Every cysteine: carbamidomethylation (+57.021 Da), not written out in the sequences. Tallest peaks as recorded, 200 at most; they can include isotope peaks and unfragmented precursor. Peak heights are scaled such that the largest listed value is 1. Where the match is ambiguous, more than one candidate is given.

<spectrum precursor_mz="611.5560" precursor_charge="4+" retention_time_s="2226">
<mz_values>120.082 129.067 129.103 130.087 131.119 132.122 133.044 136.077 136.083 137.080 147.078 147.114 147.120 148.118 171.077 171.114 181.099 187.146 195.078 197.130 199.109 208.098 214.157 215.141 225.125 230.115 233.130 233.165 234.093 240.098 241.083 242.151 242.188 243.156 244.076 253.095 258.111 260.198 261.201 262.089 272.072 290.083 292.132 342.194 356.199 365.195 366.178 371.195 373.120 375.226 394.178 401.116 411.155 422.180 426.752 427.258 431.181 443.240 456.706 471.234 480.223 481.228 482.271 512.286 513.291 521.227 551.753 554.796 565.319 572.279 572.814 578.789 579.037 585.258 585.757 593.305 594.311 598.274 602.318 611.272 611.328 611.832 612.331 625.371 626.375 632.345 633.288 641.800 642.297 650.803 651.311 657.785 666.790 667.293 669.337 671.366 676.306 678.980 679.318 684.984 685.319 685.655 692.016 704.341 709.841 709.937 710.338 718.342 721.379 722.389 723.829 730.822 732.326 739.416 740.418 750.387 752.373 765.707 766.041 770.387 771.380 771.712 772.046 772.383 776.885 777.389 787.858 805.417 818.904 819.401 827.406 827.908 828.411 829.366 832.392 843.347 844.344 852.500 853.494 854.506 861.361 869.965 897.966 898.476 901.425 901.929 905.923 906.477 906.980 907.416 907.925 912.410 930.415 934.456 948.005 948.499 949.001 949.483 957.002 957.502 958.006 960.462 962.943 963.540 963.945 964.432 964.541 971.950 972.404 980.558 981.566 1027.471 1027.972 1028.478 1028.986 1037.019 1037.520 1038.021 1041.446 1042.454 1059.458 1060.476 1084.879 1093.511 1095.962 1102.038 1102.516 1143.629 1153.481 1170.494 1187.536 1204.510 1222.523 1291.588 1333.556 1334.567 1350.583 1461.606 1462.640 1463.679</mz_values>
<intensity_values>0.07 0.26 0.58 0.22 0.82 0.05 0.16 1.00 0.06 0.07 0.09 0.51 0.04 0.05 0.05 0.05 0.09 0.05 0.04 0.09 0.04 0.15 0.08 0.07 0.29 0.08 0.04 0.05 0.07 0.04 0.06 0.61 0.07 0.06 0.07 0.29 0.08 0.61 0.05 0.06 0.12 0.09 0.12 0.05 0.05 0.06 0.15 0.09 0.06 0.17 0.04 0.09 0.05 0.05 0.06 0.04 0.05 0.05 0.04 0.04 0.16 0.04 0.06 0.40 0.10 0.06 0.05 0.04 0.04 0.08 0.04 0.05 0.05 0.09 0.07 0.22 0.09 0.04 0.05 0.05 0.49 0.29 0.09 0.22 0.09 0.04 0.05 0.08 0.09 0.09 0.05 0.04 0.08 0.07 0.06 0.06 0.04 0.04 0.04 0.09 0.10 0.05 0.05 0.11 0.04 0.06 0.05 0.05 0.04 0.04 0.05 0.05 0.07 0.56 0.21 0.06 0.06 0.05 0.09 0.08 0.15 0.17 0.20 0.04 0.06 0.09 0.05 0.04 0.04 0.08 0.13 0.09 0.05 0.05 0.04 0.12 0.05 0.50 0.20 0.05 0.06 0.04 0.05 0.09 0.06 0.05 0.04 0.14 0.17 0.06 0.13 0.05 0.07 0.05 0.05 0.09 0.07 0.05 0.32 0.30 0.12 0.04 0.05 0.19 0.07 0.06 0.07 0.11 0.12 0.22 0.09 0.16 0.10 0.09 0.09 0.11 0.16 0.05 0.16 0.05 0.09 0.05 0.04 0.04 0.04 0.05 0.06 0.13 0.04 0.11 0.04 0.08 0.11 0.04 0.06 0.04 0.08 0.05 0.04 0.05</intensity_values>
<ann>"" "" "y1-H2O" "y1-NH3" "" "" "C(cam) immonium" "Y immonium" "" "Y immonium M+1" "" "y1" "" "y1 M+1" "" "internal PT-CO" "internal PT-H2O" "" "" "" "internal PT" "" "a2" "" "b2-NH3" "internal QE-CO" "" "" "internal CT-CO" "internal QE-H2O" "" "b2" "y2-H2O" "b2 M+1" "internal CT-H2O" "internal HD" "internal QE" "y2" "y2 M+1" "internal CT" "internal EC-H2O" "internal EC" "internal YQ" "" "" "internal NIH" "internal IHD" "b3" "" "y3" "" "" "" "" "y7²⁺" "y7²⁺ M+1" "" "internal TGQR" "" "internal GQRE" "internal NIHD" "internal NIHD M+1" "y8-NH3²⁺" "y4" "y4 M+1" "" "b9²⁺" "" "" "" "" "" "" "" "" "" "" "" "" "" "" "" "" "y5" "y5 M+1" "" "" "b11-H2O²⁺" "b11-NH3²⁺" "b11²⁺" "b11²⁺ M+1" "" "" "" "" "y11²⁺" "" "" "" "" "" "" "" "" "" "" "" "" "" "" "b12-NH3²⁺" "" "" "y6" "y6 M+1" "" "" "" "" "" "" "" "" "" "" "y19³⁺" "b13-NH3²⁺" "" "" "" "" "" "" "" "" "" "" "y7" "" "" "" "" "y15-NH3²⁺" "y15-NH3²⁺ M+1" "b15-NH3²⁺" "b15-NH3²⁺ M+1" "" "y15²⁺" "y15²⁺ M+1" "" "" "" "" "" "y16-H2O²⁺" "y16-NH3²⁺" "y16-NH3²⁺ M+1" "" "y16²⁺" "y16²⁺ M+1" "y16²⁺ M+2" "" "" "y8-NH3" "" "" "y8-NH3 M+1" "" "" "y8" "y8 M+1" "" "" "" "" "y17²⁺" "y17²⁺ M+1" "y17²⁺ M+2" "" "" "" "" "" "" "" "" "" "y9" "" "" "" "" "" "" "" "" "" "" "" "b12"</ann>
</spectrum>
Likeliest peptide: LQECTGQREPTYQLNIHDIK (99%)
Modified residues: only the fixed ones | Monoisotopic mass: 2442.1962 Da | Error: -0.5 ppm | Bond coverage: 15 of 19 | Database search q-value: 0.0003 | Observed mass: 2442.195 Da | Specificity: one end was not made by the enzyme | Residues whose order the peaks leave open: G6-E9, P10-T11

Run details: Digestion: trypsin. For these measurements the instrument was Orbitrap Exploris 480 and fragmentation was done by HCD.